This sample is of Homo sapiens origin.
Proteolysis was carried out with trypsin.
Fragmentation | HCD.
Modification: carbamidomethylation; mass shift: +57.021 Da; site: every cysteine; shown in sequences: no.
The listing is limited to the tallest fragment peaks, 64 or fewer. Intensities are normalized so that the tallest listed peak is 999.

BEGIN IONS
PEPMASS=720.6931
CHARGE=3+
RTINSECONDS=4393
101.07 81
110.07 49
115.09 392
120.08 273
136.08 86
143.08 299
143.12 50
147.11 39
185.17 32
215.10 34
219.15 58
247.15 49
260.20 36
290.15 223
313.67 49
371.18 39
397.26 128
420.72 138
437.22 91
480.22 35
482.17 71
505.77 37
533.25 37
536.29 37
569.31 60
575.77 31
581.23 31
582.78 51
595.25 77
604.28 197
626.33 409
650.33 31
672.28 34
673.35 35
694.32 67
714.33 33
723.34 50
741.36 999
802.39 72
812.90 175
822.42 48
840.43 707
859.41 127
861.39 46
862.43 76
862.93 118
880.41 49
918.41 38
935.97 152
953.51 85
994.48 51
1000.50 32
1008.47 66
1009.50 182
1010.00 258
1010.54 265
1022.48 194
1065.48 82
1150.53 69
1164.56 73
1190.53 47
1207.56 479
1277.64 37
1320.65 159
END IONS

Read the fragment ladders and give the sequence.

Precursor m/z 720.6931, charge 3+, neutral mass 2159.057 Da.

y ladder, read from the C-terminal end, beginning with water plus a proton (19.018):
y1 147.11: +128.09 = K
y2 260.20: +113.09 = L/I
y3 397.26: +137.06 = H
y5 569.31: +172.05 = a gap that may be D + G (this step gives no order)
y6 626.33: +57.02 = G
y7 741.36: +115.03 = D
y8 840.43: +99.07 = V
y9 953.51: +113.08 = L/I
y10 1010.54: +57.03 = G
MH+ minus the last y ion: 1149.52 = an unassigned stretch

The b series is read from the N-terminus and starts from a proton (1.007):
b 143.08: +142.07 = possibly A + A
b 290.15: +147.07 = F
b 437.22: +147.07 = F
b 536.29: +99.07 = V
b 673.35: +137.06 = H
b 802.39: +129.04 = E
b 859.41: +57.02 = G
b 1022.48: +163.07 = Y
b 1150.53: +128.05 = Q
b 1207.56: +57.03 = G
b 1320.65: +113.09 = L/I

Partial sequence: [142.07]FFVHEGYQGLVDG[172.05]HLK. L stands for leucine or isoleucine, which have the same mass.

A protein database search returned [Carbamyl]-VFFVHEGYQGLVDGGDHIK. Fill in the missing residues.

[Carbamyl]-V weighs 142.074, for the gap of 142.07.
GD weighs 172.048, for the gap of 172.05.
Whole peptide: calculated 2159.044 Da, measured 2159.057.

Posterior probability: 99%
Peak assignments:
- 147.11: y1
- 260.20: y2
- 397.26: y3
- 569.31: y5
- 626.33: y6
- 313.67: y6++
- 741.36: y7
- 371.18: y7++
- 840.43: y8
- 420.72: y8++
- 953.51: y9
- 1010.54: y10
- 505.77: y10++
- 812.90: y15++
- 862.43: y16++
- 935.97: y17++
- 1009.50: y18++
- 143.08: b1
- 290.15: b2
- 437.22: b3
- 536.29: b4
- 673.35: b5
- 802.39: b6
- 859.41: b7
- 1022.48: b8
- 1150.53: b9
- 575.77: b9++
- 1207.56: b10
- 604.28: b10++
- 1320.65: b11
- 723.34: y7-H2O
- 822.42: y8-H2O
- 1000.50: y18-H2O++
- 1190.53: b10-NH3
- 115.09: a1
- 994.48: a8
- 215.10: internal VD
- 219.15: internal FV-CO
- 247.15: internal FV
- 101.07: imm Q
- 110.07: imm H
- 120.08: imm F
- 136.08: imm Y
- 862.93: y16++ 13C
- 1010.00: y18++ 13C